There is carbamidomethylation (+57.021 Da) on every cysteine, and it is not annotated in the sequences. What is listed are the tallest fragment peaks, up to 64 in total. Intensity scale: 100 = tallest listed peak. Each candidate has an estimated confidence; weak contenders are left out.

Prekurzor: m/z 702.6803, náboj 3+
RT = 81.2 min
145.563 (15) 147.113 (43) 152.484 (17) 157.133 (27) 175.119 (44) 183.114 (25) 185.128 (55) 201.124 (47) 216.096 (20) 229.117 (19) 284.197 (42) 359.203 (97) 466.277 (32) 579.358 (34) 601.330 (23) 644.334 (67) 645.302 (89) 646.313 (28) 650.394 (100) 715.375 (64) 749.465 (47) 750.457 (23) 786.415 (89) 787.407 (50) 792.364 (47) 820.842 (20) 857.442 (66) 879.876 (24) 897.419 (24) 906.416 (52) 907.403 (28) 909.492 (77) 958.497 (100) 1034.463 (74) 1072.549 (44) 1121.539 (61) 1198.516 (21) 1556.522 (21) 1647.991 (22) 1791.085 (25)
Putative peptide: RMIEDFNQYCVALYKR
P(correct): 0.99
Modifications: only the fixed ones
Monoisotopic mass: 2105.0187 Da
Precursor error: +0.2 ppm
Share of listed intensity explained: 38%
Protein: Aryl-phospho-beta-d-glucosidase (BATR1942_20385, A0ABM5M498)
Organism: Bacillus atrophaeus
Labelled peaks:
y(1): 175.119
b(3)²⁺: 201.124
y(3): 466.277
y(4): 579.358
b(5): 645.302
y(5): 650.394
y(6): 749.465
b(6): 792.364
b(7): 906.416
y(7): 909.492
b(8): 1034.463
y(8): 1072.549
Probable co-eluting peptide: LAVYTAAAGIDPSR/2 at m/z 702.88, with b(2) 185.128, b(3) 284.197, y(3) 359.203, y(6) 644.334, y(7) 715.375, y(9) 857.442, y(10) 958.497

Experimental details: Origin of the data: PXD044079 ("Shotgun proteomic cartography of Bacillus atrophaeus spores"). Sample origin: Bacillus atrophaeus ATCC 9372. Digested with trypsin. Analysis was carried out on Q Exactive HF.